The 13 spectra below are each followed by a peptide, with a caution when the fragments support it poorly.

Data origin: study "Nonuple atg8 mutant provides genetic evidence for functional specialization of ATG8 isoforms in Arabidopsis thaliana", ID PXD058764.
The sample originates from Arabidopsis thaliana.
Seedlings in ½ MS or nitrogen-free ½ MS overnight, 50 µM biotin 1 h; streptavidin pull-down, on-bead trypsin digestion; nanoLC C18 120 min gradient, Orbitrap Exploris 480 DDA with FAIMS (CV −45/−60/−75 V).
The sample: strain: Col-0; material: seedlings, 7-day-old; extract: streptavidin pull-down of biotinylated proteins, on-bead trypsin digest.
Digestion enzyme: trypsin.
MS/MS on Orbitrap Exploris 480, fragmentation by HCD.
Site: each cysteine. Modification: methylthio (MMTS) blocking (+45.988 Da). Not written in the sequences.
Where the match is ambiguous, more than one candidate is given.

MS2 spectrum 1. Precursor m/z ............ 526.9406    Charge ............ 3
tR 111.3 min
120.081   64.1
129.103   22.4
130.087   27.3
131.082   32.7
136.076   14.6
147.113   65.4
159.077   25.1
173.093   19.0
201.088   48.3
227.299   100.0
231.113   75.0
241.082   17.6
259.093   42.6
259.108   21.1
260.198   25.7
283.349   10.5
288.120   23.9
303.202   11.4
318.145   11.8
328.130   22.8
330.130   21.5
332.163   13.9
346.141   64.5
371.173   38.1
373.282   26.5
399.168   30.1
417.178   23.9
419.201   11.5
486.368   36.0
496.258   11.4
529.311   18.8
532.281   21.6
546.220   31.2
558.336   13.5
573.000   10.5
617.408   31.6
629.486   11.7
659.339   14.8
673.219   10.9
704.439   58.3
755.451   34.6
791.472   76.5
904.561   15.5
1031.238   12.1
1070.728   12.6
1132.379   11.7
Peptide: [-18.0106]-EFSAEEISSMILIK (0.75)
Peak annotations:
immonium F 120.081
y1-H2O 129.103
y1-NH3 130.087
internal SA-CO 131.082
y1 147.113
internal SA 159.077
internal AE-CO 173.093
internal AE 201.088
a2 231.113
internal EE-H2O 241.082
internal EE 259.093
b2 259.108
y2 260.198
internal SAE 288.120
a3 318.145
b3-H2O 328.130
internal AEE 330.130
internal SMI 332.163
b3 346.141
y3 373.282
b4-H2O 399.168
b4 417.178
internal ISSM 419.201
y4 486.368
b5 546.220
y5 617.408
y6 704.439
y7 791.472
y8 904.561

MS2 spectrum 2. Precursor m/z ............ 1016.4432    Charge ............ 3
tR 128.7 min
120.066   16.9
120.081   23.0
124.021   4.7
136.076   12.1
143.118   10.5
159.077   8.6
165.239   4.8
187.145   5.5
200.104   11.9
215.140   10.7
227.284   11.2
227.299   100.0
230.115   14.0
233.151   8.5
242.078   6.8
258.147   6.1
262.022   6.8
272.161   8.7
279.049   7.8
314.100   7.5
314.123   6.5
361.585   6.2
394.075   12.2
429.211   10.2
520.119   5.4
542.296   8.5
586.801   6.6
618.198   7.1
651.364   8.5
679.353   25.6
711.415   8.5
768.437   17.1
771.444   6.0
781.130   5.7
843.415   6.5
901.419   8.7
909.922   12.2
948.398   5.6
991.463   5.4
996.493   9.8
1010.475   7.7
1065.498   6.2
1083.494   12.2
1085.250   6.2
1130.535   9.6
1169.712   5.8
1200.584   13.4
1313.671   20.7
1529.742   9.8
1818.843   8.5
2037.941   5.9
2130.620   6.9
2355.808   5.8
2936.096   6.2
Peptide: TGAQAIHPGYGFLSESSDFAQLCEDSGLT (0.90)
Precursor mass error: -8.1 ppm
Peak annotations:
y1 120.066
immonium F 120.081
immonium Y 136.076
b2 159.077
internal AQ 200.104
y2-H2O 215.140
b3 230.115
y2 233.151
internal SGL 258.147
y3-H2O 272.161
internal CE 279.049
internal CED 394.075
b5 429.211
b6 542.296
a7 651.364
b7 679.353
b18++ 909.922
b10 996.493
b22-H2O++ 1130.535
b12 1200.584
b13 1313.671
b15 1529.742
b18 1818.843

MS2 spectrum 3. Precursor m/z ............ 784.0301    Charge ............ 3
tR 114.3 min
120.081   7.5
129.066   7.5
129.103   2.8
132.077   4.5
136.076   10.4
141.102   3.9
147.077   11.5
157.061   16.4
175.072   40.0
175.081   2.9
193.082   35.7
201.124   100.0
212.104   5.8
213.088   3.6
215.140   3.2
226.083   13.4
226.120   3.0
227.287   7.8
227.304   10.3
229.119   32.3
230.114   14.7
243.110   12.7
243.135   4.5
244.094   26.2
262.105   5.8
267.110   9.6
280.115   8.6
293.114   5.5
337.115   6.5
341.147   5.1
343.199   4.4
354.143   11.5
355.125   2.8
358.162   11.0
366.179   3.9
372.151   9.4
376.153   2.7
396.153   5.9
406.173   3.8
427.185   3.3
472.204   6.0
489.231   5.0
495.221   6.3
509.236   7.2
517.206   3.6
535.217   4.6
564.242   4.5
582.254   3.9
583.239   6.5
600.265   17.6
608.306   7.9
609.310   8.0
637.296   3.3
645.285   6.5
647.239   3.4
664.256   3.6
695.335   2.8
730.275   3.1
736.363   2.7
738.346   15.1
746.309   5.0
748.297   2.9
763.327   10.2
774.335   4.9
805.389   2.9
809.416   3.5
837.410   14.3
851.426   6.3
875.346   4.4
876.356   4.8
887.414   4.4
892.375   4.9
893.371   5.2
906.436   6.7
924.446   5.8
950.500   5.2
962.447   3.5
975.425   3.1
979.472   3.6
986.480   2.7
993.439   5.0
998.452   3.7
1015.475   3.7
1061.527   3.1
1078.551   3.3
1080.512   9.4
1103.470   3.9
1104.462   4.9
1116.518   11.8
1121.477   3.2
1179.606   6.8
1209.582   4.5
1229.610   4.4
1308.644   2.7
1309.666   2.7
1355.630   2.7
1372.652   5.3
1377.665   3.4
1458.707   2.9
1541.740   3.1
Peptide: DIENQYETQITQIEHEVSSS (0.99)
Precursor mass error: +3.2 ppm
Peak annotations:
immonium Y 136.076
y2-H2O 175.072
y2 193.082
a2 201.124
internal TQ-H2O 212.104
internal IT 215.140
internal EN-H2O 226.083
b2 229.119
internal TQ 230.114
internal NQ 243.110
internal IE 243.135
internal EN 244.094
y3-H2O 262.105
internal EH 267.110
y3 280.115
internal YE 293.114
internal TQI 343.199
internal ENQ-H2O 354.143
b3 358.162
internal HEV 366.179
internal ENQ 372.151
internal EHE 396.153
internal NQY 406.173
b4 472.204
internal EHEV 495.221
internal IEHE 509.236
internal ENQY 535.217
b5-H2O 582.254
b5-NH3 583.239
b5 600.265
y6 645.285
b6-NH3 746.309
b6 763.327
y7 774.335
b7-NH3 875.346
b7-NH3 isotope 876.356
y8 887.414
b7 892.375
b7 isotope 893.371
y9-NH3 998.452
y9 1015.475
b9-H2O 1103.470
b9-NH3 1104.462
y10 1116.518
b9 1121.477
y11 1229.610
y13 1458.707

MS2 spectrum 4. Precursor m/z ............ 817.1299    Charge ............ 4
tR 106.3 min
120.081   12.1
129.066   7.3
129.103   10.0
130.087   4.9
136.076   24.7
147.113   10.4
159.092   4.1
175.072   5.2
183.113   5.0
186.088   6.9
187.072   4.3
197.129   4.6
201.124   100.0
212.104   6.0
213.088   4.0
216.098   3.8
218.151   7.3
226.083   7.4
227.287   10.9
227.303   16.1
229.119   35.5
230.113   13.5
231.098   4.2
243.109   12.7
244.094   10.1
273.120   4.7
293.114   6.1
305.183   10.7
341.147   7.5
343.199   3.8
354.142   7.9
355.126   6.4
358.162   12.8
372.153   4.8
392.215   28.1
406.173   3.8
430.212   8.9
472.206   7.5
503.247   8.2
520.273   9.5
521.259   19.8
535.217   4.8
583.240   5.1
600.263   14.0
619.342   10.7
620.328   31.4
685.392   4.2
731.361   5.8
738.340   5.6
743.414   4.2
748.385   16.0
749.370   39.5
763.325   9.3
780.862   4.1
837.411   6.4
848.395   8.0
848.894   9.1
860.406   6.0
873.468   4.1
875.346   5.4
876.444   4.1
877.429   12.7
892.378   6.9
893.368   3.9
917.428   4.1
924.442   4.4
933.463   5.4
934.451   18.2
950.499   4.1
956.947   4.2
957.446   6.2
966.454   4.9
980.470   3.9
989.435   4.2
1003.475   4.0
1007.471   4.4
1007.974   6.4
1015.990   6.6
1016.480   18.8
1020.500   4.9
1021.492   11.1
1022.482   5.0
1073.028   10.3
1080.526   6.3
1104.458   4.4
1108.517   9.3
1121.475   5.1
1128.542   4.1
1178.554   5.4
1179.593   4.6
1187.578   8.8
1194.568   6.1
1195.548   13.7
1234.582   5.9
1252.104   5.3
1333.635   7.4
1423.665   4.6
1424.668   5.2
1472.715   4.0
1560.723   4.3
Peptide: DIENQYETQITQIEHEVSSSGQEVQ[+0.9840]SSAK (0.95)
Precursor mass error: -0.0 ppm
Peak annotations:
y1-H2O 129.103
y1-NH3 130.087
immonium Y 136.076
y1 147.113
internal SS 175.072
internal GQ 186.088
a2 201.124
internal TQ-H2O 212.104
internal ET-H2O 213.088
internal EN-CO 216.098
y2 218.151
internal EN-H2O 226.083
b2 229.119
internal TQ 230.113
internal ET 231.098
internal NQ 243.109
internal EN 244.094
internal SGQ 273.120
internal YE 293.114
y3 305.183
internal TQI 343.199
internal ENQ-H2O 354.142
b3 358.162
internal ENQ 372.153
y4 392.215
internal NQY 406.173
y8-H2O++ 430.212
b4 472.206
y5-H2O 503.247
y5 521.259
internal ENQY 535.217
b5-NH3 583.240
b5 600.263
y6 620.328
y7-H2O 731.361
y7 749.370
b6 763.325
y15++ 780.862
y8-NH3 860.406
b7-NH3 875.346
y8 877.429
b7 892.378
y9-NH3 917.428
y9 934.451
y18-H2O++ 956.947
y18-NH3++ 957.446
y10-H2O 1003.475
y19-H2O++ 1007.471
y19-NH3++ 1007.974
y19++ 1016.480
y10 1021.492
y20++ 1073.028
b9-NH3 1104.458
y11 1108.517
b9 1121.475
y21-NH3++ 1128.542
y22++ 1187.578
y12 1195.548
y23++ 1252.104
y24++ 1333.635
y14 1423.665
y14 isotope 1424.668
y15 1560.723

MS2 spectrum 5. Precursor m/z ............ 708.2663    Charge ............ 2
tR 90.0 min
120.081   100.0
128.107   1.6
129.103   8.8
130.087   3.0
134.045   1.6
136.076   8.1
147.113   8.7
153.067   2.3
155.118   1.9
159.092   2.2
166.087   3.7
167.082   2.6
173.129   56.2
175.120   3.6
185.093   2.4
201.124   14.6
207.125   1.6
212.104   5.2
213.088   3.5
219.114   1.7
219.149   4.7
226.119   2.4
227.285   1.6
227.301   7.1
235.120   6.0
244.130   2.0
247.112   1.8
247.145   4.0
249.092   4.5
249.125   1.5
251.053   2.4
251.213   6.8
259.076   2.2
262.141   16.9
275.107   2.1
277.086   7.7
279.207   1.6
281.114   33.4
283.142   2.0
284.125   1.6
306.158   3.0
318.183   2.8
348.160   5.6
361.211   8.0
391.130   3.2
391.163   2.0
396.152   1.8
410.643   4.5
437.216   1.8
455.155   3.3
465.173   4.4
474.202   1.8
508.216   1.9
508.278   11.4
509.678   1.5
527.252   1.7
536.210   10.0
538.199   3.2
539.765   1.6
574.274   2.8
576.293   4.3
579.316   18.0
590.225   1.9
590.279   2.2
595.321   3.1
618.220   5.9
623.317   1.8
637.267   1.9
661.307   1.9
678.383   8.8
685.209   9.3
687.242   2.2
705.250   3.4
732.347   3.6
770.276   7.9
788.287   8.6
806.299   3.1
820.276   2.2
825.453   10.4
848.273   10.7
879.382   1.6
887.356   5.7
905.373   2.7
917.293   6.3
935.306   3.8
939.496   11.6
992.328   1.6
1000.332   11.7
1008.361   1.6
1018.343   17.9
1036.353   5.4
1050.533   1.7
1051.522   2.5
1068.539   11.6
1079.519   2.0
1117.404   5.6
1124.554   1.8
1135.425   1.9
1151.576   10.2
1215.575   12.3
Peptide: DDPHACYSTVFD (0.99)
Precursor mass error: +0.8 ppm
Peak annotations:
immonium F 120.081
y1 134.045
immonium Y 136.076
y2 281.114
internal PHA 306.158
internal PHAC 455.155
b4 465.173
a5 508.216
b9-H2O++ 509.678
b5 536.210
internal PHACY 618.220
b6 685.209
internal PHACYS 705.250
a7 820.276
b7 848.273
b8-H2O 917.293
b8 935.306
a9 1008.361
b9-H2O 1018.343
b9 1036.353
b10-H2O 1117.404
b10 1135.425

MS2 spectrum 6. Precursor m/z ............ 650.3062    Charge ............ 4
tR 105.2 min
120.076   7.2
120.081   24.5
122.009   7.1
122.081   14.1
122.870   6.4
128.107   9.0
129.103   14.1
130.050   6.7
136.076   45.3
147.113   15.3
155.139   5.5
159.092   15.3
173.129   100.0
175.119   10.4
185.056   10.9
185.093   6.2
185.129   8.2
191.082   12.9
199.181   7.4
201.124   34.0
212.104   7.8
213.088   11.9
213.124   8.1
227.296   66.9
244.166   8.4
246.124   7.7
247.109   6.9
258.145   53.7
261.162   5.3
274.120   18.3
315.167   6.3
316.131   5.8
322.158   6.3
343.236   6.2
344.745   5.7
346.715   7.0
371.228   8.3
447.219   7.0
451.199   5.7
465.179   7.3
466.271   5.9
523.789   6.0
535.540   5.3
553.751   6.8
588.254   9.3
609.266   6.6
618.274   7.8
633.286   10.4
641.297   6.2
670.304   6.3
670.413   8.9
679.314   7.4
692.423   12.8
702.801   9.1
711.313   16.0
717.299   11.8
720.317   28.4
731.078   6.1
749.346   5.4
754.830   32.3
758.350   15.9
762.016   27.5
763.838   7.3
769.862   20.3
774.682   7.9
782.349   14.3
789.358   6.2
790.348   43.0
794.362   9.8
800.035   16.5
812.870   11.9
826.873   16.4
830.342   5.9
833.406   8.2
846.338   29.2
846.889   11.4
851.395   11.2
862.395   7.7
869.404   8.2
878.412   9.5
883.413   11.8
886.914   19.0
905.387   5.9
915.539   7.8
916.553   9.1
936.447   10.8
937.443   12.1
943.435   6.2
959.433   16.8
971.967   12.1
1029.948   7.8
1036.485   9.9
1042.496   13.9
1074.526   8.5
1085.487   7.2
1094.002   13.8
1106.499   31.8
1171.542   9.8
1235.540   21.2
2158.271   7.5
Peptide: no reliable match

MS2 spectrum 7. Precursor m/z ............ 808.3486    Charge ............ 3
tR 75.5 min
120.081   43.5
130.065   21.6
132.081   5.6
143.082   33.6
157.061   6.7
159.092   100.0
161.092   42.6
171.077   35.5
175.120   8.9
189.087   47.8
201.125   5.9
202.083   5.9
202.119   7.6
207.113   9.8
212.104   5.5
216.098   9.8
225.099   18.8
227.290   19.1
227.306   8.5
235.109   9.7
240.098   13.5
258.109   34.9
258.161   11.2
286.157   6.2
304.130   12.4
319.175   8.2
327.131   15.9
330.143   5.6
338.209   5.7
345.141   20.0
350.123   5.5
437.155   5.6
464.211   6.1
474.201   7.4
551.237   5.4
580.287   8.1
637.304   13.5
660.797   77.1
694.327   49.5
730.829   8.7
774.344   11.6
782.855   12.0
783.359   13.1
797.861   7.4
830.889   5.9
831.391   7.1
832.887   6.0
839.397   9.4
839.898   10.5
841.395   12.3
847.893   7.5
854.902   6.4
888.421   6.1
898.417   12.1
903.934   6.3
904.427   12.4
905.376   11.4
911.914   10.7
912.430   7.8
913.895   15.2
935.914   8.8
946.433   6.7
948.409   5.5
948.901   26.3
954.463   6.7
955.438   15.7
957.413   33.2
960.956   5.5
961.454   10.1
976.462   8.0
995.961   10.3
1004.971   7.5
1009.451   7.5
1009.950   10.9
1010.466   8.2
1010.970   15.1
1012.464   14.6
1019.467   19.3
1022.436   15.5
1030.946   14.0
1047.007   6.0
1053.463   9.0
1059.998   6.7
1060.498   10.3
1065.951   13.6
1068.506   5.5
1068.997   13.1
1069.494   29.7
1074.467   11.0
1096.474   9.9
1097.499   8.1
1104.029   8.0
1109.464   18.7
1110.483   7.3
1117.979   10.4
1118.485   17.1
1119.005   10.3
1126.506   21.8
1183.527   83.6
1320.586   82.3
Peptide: STSSFSCLSR[+0.9840]HGGGGGGFGGGGFGSR (0.90)
Precursor mass error: +2.5 ppm
Peak annotations:
immonium F 120.081
a2 161.092
b2-H2O 171.077
y1 175.120
b2 189.087
internal LS 201.125
internal SF-CO 207.113
internal SF 235.109
b3-H2O 258.109
y3 319.175
b4-H2O 345.141
internal SCL 350.123
internal SCLS 437.155
y6 580.287
y7 637.304
y16++ 660.797
y8 694.327
y17-NH3++ 730.829
y18-NH3++ 774.344
y18++ 782.855
y18++ isotope 783.359
y19-NH3++ 830.889
y19-NH3++ isotope 831.391
y19++ 839.397
y19++ isotope 839.898
y9 841.395
y10 898.417
y20-NH3++ 905.376
y20++ 913.895
y21-H2O++ 948.409
y21-NH3++ 948.901
y11 955.438
y21++ 957.413
y12 1012.464
y22-NH3++ 1022.436
y22++ 1030.946
y23-NH3++ 1065.951
y23++ 1074.467
y24++ 1117.979
y24++ isotope 1118.485
y14 1126.506
y15 1183.527
y16 1320.586

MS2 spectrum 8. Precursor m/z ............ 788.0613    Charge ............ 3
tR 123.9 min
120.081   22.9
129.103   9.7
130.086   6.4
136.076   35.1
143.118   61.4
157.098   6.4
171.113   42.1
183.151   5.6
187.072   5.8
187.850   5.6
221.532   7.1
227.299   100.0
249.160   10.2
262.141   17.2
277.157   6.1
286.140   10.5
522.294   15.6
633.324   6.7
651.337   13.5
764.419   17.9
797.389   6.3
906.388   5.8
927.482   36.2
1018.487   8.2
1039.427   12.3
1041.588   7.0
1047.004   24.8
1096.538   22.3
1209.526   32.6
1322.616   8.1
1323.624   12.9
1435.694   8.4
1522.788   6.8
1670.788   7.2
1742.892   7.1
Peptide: AVVGEEALSSEDLLYLEFLDK + a sodium ion in place of a proton (+21.982 Da) (site open) (0.90)
Peak annotations:
immonium F 120.081
y1-H2O 129.103
y1-NH3 130.086
immonium Y 136.076
a2 143.118
internal VG 157.098
b2 171.113
internal GE 187.072
internal LY-CO 249.160
y2 262.141
internal LY 277.157
internal VGE 286.140
y4 522.294
y5-H2O 633.324
y5 651.337
y6 764.419
y13++ 797.389
y7 927.482
y17++ 1018.487
y18++ 1047.004
y19++ 1096.538
b12 1209.526
b13 1322.616
b13 isotope 1323.624
b14 1435.694

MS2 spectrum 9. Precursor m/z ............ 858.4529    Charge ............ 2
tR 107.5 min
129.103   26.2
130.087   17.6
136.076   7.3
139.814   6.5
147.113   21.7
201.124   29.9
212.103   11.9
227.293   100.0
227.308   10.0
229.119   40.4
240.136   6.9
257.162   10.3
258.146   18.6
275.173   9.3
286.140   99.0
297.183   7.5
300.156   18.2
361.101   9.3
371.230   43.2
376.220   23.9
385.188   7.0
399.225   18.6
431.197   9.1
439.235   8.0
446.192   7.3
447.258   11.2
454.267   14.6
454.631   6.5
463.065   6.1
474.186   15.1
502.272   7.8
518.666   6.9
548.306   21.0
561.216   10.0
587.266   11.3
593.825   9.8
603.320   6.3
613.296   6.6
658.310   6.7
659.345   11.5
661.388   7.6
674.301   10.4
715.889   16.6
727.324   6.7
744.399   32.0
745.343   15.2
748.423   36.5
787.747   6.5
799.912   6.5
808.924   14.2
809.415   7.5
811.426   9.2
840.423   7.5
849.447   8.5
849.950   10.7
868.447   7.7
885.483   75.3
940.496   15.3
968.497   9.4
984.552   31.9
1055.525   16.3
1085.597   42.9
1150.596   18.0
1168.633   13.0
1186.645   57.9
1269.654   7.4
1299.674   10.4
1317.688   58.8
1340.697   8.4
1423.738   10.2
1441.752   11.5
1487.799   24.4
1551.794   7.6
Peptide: VEGLMTTVHSITATQK (0.99)
Precursor mass error: -0.7 ppm
Peak annotations:
y1-H2O 129.103
y1-NH3 130.087
y1 147.113
a2 201.124
b2 229.119
y2-H2O 257.162
a3 258.146
y2 275.173
b3 286.140
internal EGL 300.156
a4 371.230
y3 376.220
b4 399.225
internal EGLM 431.197
internal TTVH 439.235
y4 447.258
y5 548.306
y11++ 593.825
b6-H2O 613.296
y12++ 659.345
y6 661.388
y13++ 715.889
y14++ 744.399
y7 748.423
y15-H2O++ 799.912
y15++ 808.924
parent-H2O++ 849.447
parent-NH3++ 849.950
y8-NH3 868.447
y8 885.483
a9 940.496
b9 968.497
y9 984.552
b10 1055.525
y10 1085.597
b11-H2O 1150.596
y11-H2O 1168.633
y11 1186.645
b12 1269.654
y12-H2O 1299.674
y12 1317.688
b13 1340.697
b14-H2O 1423.738
b14 1441.752
y14 1487.799
b15-H2O 1551.794

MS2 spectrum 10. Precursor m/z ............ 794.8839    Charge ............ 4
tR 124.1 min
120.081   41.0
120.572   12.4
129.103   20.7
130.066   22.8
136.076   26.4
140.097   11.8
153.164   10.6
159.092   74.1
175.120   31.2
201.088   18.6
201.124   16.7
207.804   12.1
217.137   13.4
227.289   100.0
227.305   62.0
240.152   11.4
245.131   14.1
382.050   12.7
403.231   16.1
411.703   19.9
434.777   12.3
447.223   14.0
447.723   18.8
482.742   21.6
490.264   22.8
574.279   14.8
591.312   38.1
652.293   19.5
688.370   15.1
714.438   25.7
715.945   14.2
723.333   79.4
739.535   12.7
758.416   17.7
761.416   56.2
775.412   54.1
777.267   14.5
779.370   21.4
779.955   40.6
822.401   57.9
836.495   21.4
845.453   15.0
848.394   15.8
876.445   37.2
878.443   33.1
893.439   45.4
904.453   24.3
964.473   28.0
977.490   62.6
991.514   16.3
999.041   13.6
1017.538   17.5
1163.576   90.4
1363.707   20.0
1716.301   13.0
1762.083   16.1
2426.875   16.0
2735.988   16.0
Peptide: PPEEAGAAVAAESSTGTWTTVWTDGLTSLDR (0.90)
Precursor mass error: +3.8 ppm
Peak annotations:
immonium W 159.092
y1 175.120
internal EA 201.088
internal TV 201.124
y3 403.231
y4 490.264
y5-NH3 574.279
y5 591.312
b7 652.293
b8 723.333
y7 761.416
b9 822.401
y8 876.445
b10 893.439
b11 964.473
y9 977.490
y10 1163.576

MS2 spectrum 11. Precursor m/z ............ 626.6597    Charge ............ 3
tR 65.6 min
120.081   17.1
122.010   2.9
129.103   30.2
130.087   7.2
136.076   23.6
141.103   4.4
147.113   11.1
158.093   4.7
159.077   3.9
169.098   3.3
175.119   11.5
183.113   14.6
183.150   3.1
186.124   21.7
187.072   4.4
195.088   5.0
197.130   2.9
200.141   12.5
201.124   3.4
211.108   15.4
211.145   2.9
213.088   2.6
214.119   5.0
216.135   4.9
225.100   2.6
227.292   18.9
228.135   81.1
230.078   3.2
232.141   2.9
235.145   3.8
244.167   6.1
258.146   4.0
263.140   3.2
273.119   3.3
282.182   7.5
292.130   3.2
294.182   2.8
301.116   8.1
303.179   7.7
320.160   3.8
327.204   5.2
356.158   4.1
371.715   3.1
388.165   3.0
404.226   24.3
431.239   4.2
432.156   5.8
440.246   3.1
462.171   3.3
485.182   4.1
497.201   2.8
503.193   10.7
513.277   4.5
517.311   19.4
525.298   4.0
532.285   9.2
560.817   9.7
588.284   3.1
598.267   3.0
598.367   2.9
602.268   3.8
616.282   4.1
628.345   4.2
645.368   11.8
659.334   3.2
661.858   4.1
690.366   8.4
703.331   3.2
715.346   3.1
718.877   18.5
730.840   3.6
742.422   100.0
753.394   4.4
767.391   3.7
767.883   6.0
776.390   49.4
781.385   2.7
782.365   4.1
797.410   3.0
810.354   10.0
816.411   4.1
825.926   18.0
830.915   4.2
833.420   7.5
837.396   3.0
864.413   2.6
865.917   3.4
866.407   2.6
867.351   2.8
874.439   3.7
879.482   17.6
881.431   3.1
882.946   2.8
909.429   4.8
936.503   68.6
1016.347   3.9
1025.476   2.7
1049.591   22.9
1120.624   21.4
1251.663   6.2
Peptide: INVN[+0.9840]GGAMAIGHPLGATGAR (0.99)
Precursor mass error: -0.3 ppm
Peak annotations:
y1-NH3 158.093
internal TG 159.077
y1 175.119
internal PL-CO 183.150
internal NV-CO 186.124
internal GH 195.088
a2 200.141
b2-NH3 211.108
internal PL 211.145
internal NV 214.119
b2 228.135
internal N[+0.9840]GG 230.078
internal N[+0.9840]GGA 301.116
y3 303.179
b3 327.204
y8++ 371.715
y4 404.226
y9-H2O++ 431.239
y9++ 440.246
y11++ 525.298
y6 532.285
y12++ 560.817
y7-NH3 628.345
y7 645.368
y14++ 661.858
y15++ 690.366
y16++ 718.877
y8 742.422
y17-H2O++ 767.391
y17-NH3++ 767.883
y17++ 776.390
y18++ 825.926
y19-NH3++ 874.439
y9 879.482
y19++ 882.946
y10 936.503
y11 1049.591
y12 1120.624
y13 1251.663

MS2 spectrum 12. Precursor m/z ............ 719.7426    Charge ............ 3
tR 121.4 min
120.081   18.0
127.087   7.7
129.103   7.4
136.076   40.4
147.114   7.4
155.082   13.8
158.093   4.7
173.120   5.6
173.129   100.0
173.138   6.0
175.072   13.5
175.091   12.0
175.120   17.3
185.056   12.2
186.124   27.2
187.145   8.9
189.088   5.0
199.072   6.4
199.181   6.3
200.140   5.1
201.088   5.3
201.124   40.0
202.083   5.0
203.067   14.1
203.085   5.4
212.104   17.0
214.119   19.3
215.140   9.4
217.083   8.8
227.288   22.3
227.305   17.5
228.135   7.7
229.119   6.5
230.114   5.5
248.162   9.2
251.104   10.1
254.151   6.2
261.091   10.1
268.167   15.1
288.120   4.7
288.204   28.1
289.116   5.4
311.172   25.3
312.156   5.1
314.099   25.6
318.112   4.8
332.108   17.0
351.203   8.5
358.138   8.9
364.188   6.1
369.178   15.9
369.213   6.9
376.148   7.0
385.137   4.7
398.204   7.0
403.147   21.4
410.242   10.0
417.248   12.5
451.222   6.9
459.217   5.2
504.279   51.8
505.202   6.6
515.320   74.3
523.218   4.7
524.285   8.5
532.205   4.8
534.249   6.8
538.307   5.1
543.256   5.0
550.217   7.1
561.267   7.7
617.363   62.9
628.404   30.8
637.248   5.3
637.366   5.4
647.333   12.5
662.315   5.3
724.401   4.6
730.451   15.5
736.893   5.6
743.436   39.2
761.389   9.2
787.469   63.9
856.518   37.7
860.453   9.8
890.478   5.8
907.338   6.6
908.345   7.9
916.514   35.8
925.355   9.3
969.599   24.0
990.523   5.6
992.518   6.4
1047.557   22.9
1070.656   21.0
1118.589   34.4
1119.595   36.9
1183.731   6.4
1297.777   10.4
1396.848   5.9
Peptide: SIYSPNVVNLTLIDLPGLTK (0.99)
Precursor mass error: -1.5 ppm
Peak annotations:
y1-H2O 129.103
immonium Y 136.076
y1 147.114
a2 173.129
b2 201.124
y2 248.162
internal LPG 268.167
internal PNV 311.172
b3 364.188
internal PGLT 369.213
internal SPNV 398.204
internal PNVV 410.242
b4 451.222
y5 515.320
internal PNVVN 524.285
y6 628.404
internal PNVVNL 637.366
b6 662.315
y7 743.436
b7 761.389
y8 856.518
b8 860.453
y9 969.599
y10 1070.656
y11 1183.731
y12 1297.777
y13 1396.848

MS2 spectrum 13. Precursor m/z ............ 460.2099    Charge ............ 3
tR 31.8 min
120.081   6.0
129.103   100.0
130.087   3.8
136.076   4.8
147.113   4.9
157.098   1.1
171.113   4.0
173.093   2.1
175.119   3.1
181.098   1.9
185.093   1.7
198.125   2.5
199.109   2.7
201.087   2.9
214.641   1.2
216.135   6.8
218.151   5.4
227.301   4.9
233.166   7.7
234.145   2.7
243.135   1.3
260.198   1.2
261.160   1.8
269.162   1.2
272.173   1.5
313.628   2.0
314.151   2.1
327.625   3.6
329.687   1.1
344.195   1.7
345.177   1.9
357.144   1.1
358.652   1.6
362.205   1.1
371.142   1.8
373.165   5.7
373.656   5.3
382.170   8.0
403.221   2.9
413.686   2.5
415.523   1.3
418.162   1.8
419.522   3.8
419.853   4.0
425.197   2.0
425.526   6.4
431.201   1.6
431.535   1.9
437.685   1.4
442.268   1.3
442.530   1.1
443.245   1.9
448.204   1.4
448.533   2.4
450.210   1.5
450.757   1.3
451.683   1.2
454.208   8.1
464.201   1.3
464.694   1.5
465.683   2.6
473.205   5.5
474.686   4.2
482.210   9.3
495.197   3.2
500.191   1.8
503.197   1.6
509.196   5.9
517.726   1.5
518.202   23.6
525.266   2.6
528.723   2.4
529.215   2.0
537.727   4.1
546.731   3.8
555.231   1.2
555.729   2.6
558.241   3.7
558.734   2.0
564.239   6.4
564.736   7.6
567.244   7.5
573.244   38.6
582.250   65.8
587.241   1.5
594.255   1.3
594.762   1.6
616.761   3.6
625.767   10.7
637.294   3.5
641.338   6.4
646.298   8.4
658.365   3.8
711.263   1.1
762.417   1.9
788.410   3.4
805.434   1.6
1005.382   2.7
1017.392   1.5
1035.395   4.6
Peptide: SKAEAESLYQSK and a calcium ion in place of two protons (+37.947 Da), position not fixed by the fragments (0.90)
Peak annotations:
y1-H2O 129.103
y1-NH3 130.087
immonium Y 136.076
y1 147.113
y3-NH3++ 173.093
b2-H2O 198.125
b2-NH3 199.109
b2 216.135
y2 234.145
b3-H2O 269.162
b6++ 327.625
y3-H2O 344.195
y3-NH3 345.177
y3 362.205
b7++ 371.142
y11+++ 431.201
y11+++ isotope 431.535
y7-H2O++ 437.685
parent-H2O+++ 454.208
y8-H2O++ 473.205
y8++ 482.210
y4 525.266
y9-H2O++ 537.727
y9++ 546.731
b10-H2O++ 564.239
b10-NH3++ 564.736
b10++ 573.244
y10++ 582.250
b11++ 616.761
y11-H2O++ 637.294
y11++ 646.298